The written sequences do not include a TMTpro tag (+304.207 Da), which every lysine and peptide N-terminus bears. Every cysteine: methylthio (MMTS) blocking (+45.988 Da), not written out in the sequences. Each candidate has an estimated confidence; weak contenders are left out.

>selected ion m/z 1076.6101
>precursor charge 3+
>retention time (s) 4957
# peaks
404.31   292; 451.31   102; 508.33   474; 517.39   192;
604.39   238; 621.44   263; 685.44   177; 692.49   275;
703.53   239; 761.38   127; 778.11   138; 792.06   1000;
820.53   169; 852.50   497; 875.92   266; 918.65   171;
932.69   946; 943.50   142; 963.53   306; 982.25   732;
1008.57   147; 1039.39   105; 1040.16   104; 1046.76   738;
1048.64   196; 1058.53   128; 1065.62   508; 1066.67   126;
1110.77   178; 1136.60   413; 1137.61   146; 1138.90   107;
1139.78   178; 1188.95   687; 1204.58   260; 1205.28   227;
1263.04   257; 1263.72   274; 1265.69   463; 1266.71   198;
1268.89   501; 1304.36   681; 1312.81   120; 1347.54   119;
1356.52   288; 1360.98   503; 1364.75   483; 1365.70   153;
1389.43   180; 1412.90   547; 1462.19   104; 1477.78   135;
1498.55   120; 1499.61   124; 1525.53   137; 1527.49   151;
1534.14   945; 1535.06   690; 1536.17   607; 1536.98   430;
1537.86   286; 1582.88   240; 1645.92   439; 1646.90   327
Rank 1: VLSVCPSNKPAIVEAGGMQALGK
Confidence: 99%
Monoisotopic mass: 3226.8062 Da
Precursor mass error: +0.7 ppm
Share of listed intensity explained: 72%
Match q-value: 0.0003
Source protein: Junction plakoglobin (JUP, P14923)
Taxon: Homo sapiens
Order taken from the database: P6-K9, P10-A11, G17-M18
Annotated peaks: 451.31 = y1 +K, 508.33 = y2 +G, 621.44 = y3 +L, 692.49 = y4 +A, 820.53 = y5 +Q, 1008.57 = y7 +GM, 1065.62 = y8 +G, 1136.60 = y9 +A, 1265.69 = y10 +E, 1364.75 = y11 +V, 1477.78 = y12 +I, 1645.92 = y14 +PA, 1188.95 = y18(2+), 1263.04 = y19(2+) +C, 1312.81 = y20(2+) +V, 1356.52 = y21(2+) +S, 1412.90 = y22(2+) +L, 404.31 = b1 +V, 517.39 = b2 +L, 604.39 = b3 +S, 703.53 = b4 +V, 852.50 = b5 +C, 1582.88 = b9, 792.06 = b9(2+), 932.69 = b12(2+) +PAI, 982.25 = b13(2+) +V, 1046.76 = b14(2+) +E, 1110.77 = b16(2+) +AG, 1204.58 = b18(2+) +GM, 1268.89 = b19(2+) +Q, 1304.36 = b20(2+) +A, 1360.98 = b21(2+) +L, 1389.43 = b22(2+) +G, 1048.64 = y8-NH3, 685.44 = b4-H2O, 875.92 = b11(2+) or y20(3+), 1066.67 = y8 isotope, 1137.61 = y9 isotope, 1266.71 = y10 isotope, 1365.70 = y11 isotope, 1646.90 = y14 isotope

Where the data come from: Origin (species): Homo sapiens. Sample details: strain: neuroblastoma cell line expressing inducible ALK-BirA*; material: cells; extract: streptavidin pull-down of biotinylated proteins. Protease used: trypsin. Instrument and fragmentation method: Orbitrap Fusion Lumos, CID. MS2 resolution: low (0.5 m/z tolerance).